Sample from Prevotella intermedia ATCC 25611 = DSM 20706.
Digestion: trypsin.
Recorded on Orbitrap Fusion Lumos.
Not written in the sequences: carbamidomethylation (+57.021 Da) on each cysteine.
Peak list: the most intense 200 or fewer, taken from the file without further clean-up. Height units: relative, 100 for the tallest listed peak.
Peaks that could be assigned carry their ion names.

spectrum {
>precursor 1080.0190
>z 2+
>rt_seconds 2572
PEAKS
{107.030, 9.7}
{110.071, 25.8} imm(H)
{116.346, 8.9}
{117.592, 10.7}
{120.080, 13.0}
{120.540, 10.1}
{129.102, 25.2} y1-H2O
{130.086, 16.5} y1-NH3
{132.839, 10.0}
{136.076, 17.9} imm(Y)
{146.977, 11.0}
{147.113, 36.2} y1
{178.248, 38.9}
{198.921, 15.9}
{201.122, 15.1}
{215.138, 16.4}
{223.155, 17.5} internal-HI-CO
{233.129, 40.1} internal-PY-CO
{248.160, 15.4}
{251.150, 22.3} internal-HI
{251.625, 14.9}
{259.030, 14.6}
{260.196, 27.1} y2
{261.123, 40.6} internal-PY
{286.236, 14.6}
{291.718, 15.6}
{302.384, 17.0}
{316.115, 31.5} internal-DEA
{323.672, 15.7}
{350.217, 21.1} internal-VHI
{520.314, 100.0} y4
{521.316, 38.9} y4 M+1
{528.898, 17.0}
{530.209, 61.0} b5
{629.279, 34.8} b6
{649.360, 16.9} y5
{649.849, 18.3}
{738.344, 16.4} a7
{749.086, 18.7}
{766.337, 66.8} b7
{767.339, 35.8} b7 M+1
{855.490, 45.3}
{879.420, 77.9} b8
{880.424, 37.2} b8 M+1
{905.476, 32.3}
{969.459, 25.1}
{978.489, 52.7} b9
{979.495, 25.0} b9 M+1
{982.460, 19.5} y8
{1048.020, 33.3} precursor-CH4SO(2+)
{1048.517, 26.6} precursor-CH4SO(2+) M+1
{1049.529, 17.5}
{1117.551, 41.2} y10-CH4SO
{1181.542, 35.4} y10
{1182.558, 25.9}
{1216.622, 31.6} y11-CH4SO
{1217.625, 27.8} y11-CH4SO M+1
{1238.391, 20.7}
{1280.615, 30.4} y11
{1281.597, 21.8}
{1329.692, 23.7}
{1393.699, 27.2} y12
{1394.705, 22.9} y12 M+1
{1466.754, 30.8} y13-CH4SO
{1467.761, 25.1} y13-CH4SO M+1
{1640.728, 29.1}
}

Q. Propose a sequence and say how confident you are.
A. DVDEAVHIVAQM(ox)GEEPYIK
ID confidence: confident
Other possibilities: none

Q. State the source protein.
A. Acyclic terpene utilization AtuA family protein (CTM53_11660, A0A0H5B911), residues 145 to 163 (shared; other genes: 9).

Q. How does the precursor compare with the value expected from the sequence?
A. The error is -0.8 ppm relative to the theoretical m/z of 1080.0199.

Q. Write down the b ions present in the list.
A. b5, b6, b7, b8 and b9.